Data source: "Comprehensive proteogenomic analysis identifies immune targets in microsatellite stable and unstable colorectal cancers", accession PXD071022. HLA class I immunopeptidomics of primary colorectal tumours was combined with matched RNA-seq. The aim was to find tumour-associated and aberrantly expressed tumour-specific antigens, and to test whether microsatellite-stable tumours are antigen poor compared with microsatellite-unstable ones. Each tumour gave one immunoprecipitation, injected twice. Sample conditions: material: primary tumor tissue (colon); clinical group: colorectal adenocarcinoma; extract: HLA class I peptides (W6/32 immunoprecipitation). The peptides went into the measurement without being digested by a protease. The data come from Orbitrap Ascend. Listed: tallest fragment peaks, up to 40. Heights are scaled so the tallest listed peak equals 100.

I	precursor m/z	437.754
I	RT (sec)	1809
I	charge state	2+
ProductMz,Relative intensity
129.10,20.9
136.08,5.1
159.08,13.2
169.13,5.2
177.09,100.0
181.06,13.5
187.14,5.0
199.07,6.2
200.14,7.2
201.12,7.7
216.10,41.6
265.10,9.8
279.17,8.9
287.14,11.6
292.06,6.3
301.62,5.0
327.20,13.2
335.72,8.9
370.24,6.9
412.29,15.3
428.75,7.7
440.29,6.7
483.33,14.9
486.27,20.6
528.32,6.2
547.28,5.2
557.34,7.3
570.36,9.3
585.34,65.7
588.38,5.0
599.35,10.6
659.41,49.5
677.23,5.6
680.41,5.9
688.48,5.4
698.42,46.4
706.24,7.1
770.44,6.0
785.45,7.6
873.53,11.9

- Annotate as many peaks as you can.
    177.09 y2+ +SA
  588.38 y6+
  659.41 y7+ +A
  216.10 b2+ +SQ
  287.14 b3+ +A
  486.27 b5+ +KA
  585.34 b6+ +V
  698.42 b7+ +L
  785.45 b8+ +S
  159.08 y2-H2O+
  570.36 y6-H2O+
  770.44 y8-NH3+
  199.07 b2-NH3+
  680.41 b7-H2O+
  557.34 a6+
  200.14 internal AK
  201.12 internal LS
  370.24 internal AKAV
  412.29 internal KAVL

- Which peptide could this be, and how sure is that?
  SQAKAVLSA
Est. probability: 99%